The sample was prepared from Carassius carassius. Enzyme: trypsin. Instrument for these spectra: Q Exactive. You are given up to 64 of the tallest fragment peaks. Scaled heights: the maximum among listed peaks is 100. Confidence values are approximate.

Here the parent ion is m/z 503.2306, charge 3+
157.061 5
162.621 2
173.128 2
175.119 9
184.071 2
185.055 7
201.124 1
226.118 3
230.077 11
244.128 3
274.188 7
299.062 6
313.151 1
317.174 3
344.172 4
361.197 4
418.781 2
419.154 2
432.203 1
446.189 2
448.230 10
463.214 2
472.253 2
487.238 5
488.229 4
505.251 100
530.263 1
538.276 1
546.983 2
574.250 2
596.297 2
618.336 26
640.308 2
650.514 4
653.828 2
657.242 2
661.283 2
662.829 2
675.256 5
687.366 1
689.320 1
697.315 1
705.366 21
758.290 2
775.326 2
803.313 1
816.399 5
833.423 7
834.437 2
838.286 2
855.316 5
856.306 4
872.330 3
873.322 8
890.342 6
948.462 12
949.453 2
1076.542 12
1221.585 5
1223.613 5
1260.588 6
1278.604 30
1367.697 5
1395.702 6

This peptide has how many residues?
Length: 13 residues.

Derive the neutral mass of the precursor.
(m/z − 1.00728) × 3 = 1506.670 Da.

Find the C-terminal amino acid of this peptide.
R = arginine.

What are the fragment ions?
y4+ = 505.251; y11+ = 1278.604; y5+ = 618.336; y6+ = 705.366; y8+ = 948.462; y9+ = 1076.542; b2+ = 230.077; y3+ = 448.230; y1+ = 175.119; b8-NH3+ = 873.322; y7+ = 833.423; b8+ = 890.342; y11-H2O+ = 1260.588; b6+ = 675.256; y4-H2O+ = 487.238; y7-NH3+ = 816.399; y2+ = 361.197; y4-NH3+ = 488.229; y2-NH3+ = 344.172; y4-H2O++ = 244.128; b8-H2O+ = 872.330; N[Deamidated]SDK internal = 446.189; SL-CO internal = 173.128; y10++ = 596.297; b11++ = 574.250; b6-H2O+ = 657.242; y6-H2O+ = 687.366; b7+ = 803.313; y12++ = 697.315; y9-NH3++ = 530.263; SL internal = 201.124

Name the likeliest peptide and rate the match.
NN[Deamidated]SDKDQSLGSWR
Confidence: fairly high
Other possibilities: N[Deamidated]NSDKDQSLGSWR (very low)
Same sequence; the site is what is uncertain.